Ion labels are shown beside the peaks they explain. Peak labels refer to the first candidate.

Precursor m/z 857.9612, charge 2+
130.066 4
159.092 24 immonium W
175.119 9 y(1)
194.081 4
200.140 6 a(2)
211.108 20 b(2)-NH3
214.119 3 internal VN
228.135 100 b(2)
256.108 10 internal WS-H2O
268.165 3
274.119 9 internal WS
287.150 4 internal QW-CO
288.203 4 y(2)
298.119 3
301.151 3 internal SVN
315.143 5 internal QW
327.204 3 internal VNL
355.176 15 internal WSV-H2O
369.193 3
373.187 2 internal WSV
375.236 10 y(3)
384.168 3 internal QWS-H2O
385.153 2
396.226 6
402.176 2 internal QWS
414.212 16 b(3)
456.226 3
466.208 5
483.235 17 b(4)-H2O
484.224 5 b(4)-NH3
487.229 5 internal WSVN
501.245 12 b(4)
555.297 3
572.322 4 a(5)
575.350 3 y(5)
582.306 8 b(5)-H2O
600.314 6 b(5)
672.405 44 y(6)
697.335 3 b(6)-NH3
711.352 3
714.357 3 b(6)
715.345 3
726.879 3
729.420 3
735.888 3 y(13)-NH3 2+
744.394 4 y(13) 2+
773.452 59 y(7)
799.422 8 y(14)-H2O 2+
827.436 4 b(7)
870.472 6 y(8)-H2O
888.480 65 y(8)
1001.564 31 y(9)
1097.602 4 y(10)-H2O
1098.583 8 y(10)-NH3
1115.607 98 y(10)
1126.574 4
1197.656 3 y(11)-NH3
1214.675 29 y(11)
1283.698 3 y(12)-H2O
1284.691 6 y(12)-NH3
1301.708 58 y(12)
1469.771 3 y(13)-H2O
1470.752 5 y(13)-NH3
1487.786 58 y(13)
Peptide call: VQWSVNLDTPSLSLR, probability 99%
Modifications: none
Chemical formula: C76H123N21O24
Monoisotopic mass: 1713.9050 Da
Backbone bonds with an ion: 12 of 14
Source protein: Outer membrane protein assembly factor BamB (bamB, A0A6L9JJL6)
Protein's organism: Photorhabdus laumondii
Residues whose order the peaks leave open: V1-Q2, S11-L12

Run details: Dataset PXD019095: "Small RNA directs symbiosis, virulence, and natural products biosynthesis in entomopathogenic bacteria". The sample was obtained from Photorhabdus laumondii. The digest was prepared with trypsin. The instrument in this experiment was Q Exactive.